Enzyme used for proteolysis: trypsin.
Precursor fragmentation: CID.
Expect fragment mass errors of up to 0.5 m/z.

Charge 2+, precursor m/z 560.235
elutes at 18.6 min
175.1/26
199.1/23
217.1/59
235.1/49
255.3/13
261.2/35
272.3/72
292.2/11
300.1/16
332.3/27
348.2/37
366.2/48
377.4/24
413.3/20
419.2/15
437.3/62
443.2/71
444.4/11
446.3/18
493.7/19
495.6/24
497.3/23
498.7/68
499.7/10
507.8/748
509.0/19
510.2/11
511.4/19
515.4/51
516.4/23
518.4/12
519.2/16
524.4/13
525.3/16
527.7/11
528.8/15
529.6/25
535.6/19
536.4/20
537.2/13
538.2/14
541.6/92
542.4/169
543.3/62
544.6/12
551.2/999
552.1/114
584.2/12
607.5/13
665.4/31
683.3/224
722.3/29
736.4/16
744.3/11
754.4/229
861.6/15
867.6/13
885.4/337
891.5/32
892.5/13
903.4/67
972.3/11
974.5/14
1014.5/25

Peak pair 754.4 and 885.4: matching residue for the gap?
The spacing of 131.0 matches methionine (M), whose residue mass is 131.0.

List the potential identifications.
HTEESVAMES, 99%

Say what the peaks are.
m/z 551.2: precursor-18^2+
m/z 507.8: b9^2+
m/z 885.4: b8
m/z 754.4: b7
m/z 683.3: b6
m/z 437.3: y4
m/z 217.1: y2-18
m/z 235.1: y2
m/z 366.2: y3
m/z 348.2: y3-18
m/z 665.4: b6-18
m/z 1014.5: b9
m/z 497.3: b4
m/z 536.4: y5

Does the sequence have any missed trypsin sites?
No, none.

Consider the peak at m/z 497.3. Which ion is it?
For m/z 497.3, the assignment is b4: the first 4 residues (HTEE), charge 1+.

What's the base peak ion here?
Identity of m/z 551.2: precursor-18^2+ - the whole peptide after loss of water.

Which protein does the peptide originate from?
60S ribosomal protein L26 (CGI_10028812, K1QJ08), residues 1063 to 1072 (shared; other genes: 7).